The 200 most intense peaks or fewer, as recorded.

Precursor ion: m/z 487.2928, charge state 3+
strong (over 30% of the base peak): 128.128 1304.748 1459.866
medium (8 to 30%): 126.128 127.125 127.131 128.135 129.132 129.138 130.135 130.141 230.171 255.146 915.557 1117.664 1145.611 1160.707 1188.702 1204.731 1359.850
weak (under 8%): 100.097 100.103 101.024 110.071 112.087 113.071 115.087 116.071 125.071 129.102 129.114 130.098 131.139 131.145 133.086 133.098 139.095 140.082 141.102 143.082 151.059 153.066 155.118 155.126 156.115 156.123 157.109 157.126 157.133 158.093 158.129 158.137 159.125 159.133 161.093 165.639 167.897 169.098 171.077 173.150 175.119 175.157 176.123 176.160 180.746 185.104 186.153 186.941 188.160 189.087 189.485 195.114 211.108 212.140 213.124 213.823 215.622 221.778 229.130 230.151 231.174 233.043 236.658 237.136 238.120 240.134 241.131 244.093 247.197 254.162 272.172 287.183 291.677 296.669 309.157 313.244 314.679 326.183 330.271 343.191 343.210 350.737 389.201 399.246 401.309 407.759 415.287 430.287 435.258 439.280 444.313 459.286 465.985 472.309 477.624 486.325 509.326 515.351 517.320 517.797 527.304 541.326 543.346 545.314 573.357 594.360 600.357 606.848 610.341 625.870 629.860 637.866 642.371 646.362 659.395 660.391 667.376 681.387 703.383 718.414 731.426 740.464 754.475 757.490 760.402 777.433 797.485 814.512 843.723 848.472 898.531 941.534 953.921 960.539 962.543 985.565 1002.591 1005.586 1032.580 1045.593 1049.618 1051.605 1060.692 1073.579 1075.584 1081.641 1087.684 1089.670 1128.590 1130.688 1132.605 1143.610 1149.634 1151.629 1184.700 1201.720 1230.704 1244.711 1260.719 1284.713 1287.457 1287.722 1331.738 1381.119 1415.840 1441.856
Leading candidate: [+229.1629]-K[+100.0160]STGGK[+229.1629]APR
Certainty: strong, 90%
Chemical formula: C57[13C]8H112N16[15N]2O19 | Precursor error: +0.4 ppm | Share of listed intensity explained: 63% | Backbone bonds with an ion: 8 of 8 | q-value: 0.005
Ions assigned:
175.119 y1
272.172 y2
343.210 y3
350.737 y4++
757.490 y5
814.512 y6
407.759 y6++
915.557 y7
1002.591 y8
545.314 b2
646.362 b3
703.383 b4
760.402 b5
1117.664 b6
1188.702 b7
157.109 y1-H2O
158.093 y1-NH3
254.162 y2-H2O
255.146 y2-NH3
326.183 y3-NH3
740.464 y5-NH3
797.485 y6-NH3
399.246 y6-NH3++
898.531 y7-NH3
985.565 y8-NH3
527.304 b2-H2O
314.679 b3-H2O++
343.191 b4-H2O++
430.287 a1
517.320 a2
1089.670 a6
1160.707 a7
1459.866 prec
112.087 imm(R-NH3)
129.114 imm(R)
230.171 whole tag
126.128 reporter
127.125 reporter
127.131 reporter
128.128 reporter
128.135 reporter
129.132 reporter
129.138 reporter
130.135 reporter
130.141 reporter
131.139 reporter
131.145 reporter
176.123 y1 13C
231.174 whole tag 13C

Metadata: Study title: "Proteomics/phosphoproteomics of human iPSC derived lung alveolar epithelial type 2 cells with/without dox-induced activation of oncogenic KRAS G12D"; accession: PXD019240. Organism of origin: Homo sapiens. The sample: strain: iPSC line with NKX2-1 GFP and SFTPC tdTomato reporters; material: iPSC-derived alveolar epithelial type 2 cells; genotype: doxycycline-inducible KRAS G12D in AAVS1; extract: whole proteome; tmt mix: doxycycline vs vehicle. The proteins were cleaved with trypsin. Source instrument: Q Exactive HF-X. Processing: isotope clusters collapsed and converted to charge 1; other peaks left as measured.